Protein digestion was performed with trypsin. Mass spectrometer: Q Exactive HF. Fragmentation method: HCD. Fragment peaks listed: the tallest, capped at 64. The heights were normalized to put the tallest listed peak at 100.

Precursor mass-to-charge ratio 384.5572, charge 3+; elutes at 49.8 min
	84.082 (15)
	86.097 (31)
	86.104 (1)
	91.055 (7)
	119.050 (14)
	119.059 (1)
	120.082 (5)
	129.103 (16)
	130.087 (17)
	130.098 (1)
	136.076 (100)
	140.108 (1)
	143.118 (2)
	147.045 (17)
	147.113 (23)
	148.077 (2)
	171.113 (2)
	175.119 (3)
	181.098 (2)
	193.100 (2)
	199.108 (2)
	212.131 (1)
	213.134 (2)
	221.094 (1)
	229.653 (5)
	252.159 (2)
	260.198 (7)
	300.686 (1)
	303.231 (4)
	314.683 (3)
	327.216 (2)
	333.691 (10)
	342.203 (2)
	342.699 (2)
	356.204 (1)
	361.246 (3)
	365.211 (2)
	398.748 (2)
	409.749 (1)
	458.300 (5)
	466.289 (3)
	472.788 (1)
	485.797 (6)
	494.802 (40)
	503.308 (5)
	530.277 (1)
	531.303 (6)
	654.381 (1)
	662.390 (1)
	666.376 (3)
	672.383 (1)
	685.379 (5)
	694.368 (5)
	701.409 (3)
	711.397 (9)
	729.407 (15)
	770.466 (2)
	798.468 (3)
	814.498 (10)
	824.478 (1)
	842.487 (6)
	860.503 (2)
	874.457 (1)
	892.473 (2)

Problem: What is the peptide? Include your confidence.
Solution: YGIRGFPTIK, probability 99%

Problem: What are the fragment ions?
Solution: imm. Y at 136.08; y9²⁺ at 494.80; imm. L/I at 86.10; y1 at 147.11; y1-NH3 at 130.09; y1-H2O at 129.10; imm. K-NH3 at 84.08; y2 at 260.20; y9-H2O²⁺ at 485.80; y4 at 458.30; b6 at 694.37; y4²⁺ at 229.65; imm. F at 120.08; y8²⁺ at 466.29; a6 at 666.38; y3 at 361.25; internal PT-H2O at 181.10; internal GI-CO at 143.12; internal GI at 171.11; internal PT at 199.11; a2 at 193.10; internal GIR at 327.22; b8 at 892.47; b2 at 221.09; b8-H2O at 874.46; b5-NH3 at 530.28; y6 at 662.39; y7²⁺ at 409.75